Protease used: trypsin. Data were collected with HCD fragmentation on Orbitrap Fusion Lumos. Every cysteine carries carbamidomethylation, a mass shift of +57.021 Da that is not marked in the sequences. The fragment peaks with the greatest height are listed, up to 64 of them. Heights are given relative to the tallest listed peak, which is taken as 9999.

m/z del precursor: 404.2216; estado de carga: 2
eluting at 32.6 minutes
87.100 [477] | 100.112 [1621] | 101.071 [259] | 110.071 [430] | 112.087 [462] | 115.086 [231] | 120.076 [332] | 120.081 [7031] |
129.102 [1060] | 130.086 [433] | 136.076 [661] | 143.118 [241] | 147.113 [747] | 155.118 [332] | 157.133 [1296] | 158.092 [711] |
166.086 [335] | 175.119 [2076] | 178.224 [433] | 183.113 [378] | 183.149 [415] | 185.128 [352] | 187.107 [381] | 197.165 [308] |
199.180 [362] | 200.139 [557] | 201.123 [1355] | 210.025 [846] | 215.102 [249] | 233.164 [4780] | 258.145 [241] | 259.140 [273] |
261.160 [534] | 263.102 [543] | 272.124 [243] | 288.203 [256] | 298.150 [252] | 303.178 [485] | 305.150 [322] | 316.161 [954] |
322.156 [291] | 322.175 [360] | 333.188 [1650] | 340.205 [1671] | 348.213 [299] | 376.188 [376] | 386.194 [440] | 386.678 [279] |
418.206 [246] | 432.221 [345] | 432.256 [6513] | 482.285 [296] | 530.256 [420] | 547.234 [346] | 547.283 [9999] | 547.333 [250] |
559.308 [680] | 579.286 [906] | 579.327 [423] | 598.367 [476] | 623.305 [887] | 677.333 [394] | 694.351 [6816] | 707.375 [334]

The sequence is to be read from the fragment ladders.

The neutral mass of the precursor (m/z 404.2216, 2+) is 806.429 Da.

y series, read from the C-terminus, starting from water plus a proton (19.018):
y1 175.119: +156.101 = R
y3 333.188: +158.069 = a gap that fits A + S, or G + T (order open)
y4 432.256: +99.068 = V
y5 547.283: +115.027 = D
y6 694.351: +147.068 = F
Step from the last y ion to MH+: 113.08 = L/I

Stepping through the b ions from the N-terminus, beginning from a proton (1.007):
b2 261.160: +260.153 = a gap that fits F + L/I (order open)
b3 376.188: +115.028 = D

Combined: LFDV{158.069}R. These steps give only the mass of each gap. L = Leu or Ile.

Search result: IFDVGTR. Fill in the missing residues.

GT weighs 158.069, for the gap of 158.069.
Whole peptide: calculated 806.429 Da, measured 806.429.

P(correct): 98%
Matched peaks:
- imm R-NH3, 112.087
- imm F, 120.081
- y1-NH3, 158.092
- y1, 175.119
- int DV-CO, 187.107
- int DV, 215.102
- a2, 233.164
- int VGT, 258.145
- y2-NH3, 259.140
- b2, 261.160
- int FD, 263.102
- int DVG, 272.124
- y3-NH3, 316.161
- y3, 333.188
- b3, 376.188
- y4, 432.256
- y5-NH3, 530.256
- y5, 547.283
- y6, 694.351